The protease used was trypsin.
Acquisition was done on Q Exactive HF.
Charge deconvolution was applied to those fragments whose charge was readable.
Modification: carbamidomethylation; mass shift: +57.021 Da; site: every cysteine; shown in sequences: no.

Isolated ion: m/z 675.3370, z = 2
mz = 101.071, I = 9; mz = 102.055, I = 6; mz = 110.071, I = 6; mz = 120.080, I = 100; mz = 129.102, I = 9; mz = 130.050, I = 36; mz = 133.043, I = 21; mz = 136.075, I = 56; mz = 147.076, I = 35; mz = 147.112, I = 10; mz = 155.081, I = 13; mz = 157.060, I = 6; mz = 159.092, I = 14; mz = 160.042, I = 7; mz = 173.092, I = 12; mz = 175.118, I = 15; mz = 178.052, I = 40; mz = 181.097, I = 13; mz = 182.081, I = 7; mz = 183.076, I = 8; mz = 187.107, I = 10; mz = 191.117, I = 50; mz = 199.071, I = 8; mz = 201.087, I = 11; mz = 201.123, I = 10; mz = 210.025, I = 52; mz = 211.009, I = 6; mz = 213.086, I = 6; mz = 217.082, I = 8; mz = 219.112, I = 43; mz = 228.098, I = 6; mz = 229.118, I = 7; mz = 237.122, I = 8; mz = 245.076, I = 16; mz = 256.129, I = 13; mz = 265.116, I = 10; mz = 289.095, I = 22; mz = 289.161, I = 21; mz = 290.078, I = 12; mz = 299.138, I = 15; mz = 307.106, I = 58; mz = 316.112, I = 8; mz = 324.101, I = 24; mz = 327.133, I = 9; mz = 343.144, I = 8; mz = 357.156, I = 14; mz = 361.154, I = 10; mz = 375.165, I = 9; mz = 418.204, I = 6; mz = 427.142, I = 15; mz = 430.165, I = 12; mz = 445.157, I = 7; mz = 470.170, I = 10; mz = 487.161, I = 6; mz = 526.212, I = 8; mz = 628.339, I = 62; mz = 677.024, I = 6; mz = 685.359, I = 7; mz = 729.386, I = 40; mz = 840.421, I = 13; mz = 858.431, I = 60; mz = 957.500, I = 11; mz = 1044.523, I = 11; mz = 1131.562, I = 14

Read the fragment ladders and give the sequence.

Converting the precursor at m/z 675.3370 (2+) to neutral mass gives 1348.659 Da.

y series, read from the C-terminus, starting from water plus a proton (19.018):
y1 175.118: +156.100 = R
y2 289.161: +114.043 = N
y3 418.204: +129.043 = E
y5 628.339: +210.135 = a gap that may be L/I + P (this step gives no order)
y6 729.386: +101.047 = T
y7 858.431: +129.045 = E
y8 957.500: +99.069 = V
y9 1044.523: +87.023 = S
y10 1131.562: +87.039 = S
The gap from the last y ion to the whole peptide (MH+) is 218.10, which corresponds to a gap that may be A + F (this step gives no order)

What the steps support is <gap 218.10>SSVET<gap 210.135>ENR; they leave the rest open.

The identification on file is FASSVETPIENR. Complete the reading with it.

Gap 218.10 -> FA (218.106)
Gap 210.135 -> PI (210.137)
Calculated mass 1348.662 Da; observed 1348.659 Da.

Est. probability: 0.99
Peaks accounted for:
175.118  y1
289.161  y2
418.204  y3
628.339  y5
729.386  y6
858.431  y7
957.500  y8
1044.523  y9
1131.562  y10
219.112  b2
840.421  y7-H2O
375.165  b4-H2O
191.117  a2
102.055  imm. E
120.080  imm. F